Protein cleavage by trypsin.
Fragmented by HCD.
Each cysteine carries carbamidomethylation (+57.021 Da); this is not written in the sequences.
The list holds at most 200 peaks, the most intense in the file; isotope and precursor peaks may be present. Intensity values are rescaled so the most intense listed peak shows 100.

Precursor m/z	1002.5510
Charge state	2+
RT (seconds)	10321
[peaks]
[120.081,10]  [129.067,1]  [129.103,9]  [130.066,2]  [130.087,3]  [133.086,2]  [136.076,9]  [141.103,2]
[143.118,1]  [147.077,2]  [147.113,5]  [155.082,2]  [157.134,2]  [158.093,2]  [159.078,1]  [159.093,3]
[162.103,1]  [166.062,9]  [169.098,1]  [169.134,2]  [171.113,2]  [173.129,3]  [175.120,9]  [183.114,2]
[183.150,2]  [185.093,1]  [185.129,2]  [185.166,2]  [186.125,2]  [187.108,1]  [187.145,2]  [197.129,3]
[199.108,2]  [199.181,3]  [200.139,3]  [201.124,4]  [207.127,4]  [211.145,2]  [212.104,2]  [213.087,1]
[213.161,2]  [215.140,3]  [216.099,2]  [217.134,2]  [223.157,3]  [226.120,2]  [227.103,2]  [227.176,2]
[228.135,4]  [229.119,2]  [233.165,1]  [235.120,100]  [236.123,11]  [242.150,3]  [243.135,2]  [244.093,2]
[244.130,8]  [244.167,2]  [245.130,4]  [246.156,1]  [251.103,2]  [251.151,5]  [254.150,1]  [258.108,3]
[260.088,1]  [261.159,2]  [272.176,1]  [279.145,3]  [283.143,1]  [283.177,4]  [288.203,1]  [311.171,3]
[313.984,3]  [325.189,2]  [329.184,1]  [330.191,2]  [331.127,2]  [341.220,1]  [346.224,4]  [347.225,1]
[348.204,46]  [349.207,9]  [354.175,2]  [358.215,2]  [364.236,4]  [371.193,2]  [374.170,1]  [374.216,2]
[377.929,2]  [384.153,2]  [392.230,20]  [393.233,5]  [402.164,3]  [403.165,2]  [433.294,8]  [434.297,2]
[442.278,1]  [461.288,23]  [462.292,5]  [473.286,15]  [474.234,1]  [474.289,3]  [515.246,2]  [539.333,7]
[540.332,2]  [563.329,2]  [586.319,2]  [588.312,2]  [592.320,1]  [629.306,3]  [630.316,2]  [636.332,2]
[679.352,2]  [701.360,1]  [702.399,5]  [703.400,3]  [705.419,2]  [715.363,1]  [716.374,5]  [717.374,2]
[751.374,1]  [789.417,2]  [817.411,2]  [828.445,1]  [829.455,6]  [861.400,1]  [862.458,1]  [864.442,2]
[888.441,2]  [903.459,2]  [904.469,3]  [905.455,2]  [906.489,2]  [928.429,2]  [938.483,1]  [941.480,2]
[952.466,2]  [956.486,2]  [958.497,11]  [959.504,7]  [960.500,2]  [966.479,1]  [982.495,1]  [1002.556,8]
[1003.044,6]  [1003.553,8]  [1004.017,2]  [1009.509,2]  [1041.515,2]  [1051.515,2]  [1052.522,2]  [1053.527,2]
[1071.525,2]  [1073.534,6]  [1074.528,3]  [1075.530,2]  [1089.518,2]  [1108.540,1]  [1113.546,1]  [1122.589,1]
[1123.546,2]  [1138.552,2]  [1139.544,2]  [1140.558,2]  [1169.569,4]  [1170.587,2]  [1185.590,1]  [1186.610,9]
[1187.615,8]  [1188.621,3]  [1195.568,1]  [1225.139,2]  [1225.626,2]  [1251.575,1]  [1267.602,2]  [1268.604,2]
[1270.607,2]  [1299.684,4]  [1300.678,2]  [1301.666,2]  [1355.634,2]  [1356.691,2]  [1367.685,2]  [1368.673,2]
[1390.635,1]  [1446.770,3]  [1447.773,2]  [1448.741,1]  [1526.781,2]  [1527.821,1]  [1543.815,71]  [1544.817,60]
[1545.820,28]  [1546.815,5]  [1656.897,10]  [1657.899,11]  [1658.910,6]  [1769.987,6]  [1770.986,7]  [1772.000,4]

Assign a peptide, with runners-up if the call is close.
PHIIPFILDEIGADVQAR
Probability correct: 99%

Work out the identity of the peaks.
ion	m/z
y1	175.12
y2	246.16
y3	374.22
y4	473.29
y5	588.31
y7	716.37
y8	829.46
y9	958.50
y10	1073.53
y11	1186.61
y12	1299.68
y13	1446.77
y14	1543.82
y15	1656.90
y16	1769.99
b2	235.12
b3	348.20
b4	461.29
y1-NH3	158.09
y9-NH3	941.48
y14-NH3	1526.78
b3-H2O	330.19
b17-H2O^2	906.49
a2	207.13
a4	433.29
precursor^2	1002.56
internal-GA	129.07
internal-IG-CO	143.12
internal-IG	171.11
internal-IP-CO	183.15
internal-II-CO	199.18
internal-VQ-CO	200.14
internal-LD-CO	201.12
internal-IP	211.15
internal-EI-CO	215.14
internal-PF-CO	217.13
internal-HI-CO	223.16
internal-II	227.18
internal-VQ	228.14
internal-LD	229.12
internal-FI-CO	233.17
internal-IGA	242.15
internal-EI	243.14
internal-GAD	244.09
internal-PF	245.13
internal-HI	251.15
internal-FI	261.16
internal-IPF	358.22
internal-HII	364.24
internal-EIGA	371.19
internal-PFILDE	715.36
imm F	120.08
b2+i	236.12
b3+i	349.21
a4+i	434.30
b4+i	462.29
y4+i	474.29
y7+i	717.37
y9+i	959.50
y9+2i	960.50
y10+i	1074.53
y10+2i	1075.53
y11+i	1187.62
y11+2i	1188.62
y12+i	1300.68
y13+i	1447.77
y14+i	1544.82
y14+2i	1545.82
y14+3i	1546.82
y15+i	1657.90
y15+2i	1658.91
y16+i	1770.99
y16+2i	1772.00

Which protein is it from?
Pyrroline-5-carboxylate reductase 2 (PYCR2, Q96C36), residues 72 to 89.

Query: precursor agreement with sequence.
We calculate m/z 1002.5493, so the error is +1.7 ppm.

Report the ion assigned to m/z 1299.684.
mz=1299.684; ion=y12; description=the last 12 residues (ILDEIGADVQAR), charge 1+

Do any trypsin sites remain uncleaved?
The peptide contains none.